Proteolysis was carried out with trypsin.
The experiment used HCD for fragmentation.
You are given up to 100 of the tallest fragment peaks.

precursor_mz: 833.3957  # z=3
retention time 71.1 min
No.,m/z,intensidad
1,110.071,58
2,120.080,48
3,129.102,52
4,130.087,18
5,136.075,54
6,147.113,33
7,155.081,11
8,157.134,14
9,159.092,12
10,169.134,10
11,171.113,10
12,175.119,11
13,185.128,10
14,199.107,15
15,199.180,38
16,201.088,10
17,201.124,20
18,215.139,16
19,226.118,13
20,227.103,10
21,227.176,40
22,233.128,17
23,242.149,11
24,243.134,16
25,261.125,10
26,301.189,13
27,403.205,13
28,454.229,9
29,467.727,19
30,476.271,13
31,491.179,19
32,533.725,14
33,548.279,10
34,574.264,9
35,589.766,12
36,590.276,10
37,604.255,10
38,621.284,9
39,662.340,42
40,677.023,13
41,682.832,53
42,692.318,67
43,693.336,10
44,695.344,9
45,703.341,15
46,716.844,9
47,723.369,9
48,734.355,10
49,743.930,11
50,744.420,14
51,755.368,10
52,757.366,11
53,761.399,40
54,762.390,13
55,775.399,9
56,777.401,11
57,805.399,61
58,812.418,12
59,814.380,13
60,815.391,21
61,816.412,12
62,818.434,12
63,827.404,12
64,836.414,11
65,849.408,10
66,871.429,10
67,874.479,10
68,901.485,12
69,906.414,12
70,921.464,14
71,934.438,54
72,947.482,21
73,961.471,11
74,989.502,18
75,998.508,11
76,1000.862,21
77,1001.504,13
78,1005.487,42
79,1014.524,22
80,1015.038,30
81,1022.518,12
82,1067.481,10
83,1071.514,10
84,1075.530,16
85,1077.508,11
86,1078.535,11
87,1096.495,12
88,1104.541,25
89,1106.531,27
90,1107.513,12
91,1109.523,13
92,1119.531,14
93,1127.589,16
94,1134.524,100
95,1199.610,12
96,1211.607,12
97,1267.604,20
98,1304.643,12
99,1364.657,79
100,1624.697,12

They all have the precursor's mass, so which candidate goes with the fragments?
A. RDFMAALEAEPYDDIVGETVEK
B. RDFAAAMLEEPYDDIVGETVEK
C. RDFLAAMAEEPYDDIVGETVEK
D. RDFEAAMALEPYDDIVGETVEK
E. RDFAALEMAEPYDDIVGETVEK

Choose A, RDFMAALEAEPYDDIVGETVEK. Matches among the b and y ions: 19 for A, 13 for B, 15 for C, 13 for D and 15 for E.

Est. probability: 0.99
Labelled peaks: immonium F (120.080) | y1-H2O (129.102) | y1-NH3 (130.087) | immonium Y (136.075) | y1 (147.113) | internal-AL-CO (157.134) | internal-AL (185.128) | internal-EP-CO (199.107) | internal-EA (201.088) | internal-TV (201.124) | internal-LE-CO (215.139) | internal-EP (227.103) | internal-PY-CO (233.128) | internal-LE (243.134) | internal-PY (261.125) | b7++ (403.205) | b8++ (467.727) | y4 (476.271) | internal-PYDD (491.179) | b5-NH3 (604.255) | b5 (621.284) | y6 (662.340) | y12++ (682.832) | b6 (692.318) | y7 (761.399) | b7 (805.399) | y8 (874.479) | b8 (934.438) | y9 (989.502) | b9 (1005.487) | y10 (1104.541) | a10 (1106.531) | b10 (1134.524) | y11 (1267.604) | y12 (1364.657) | b14 (1624.697)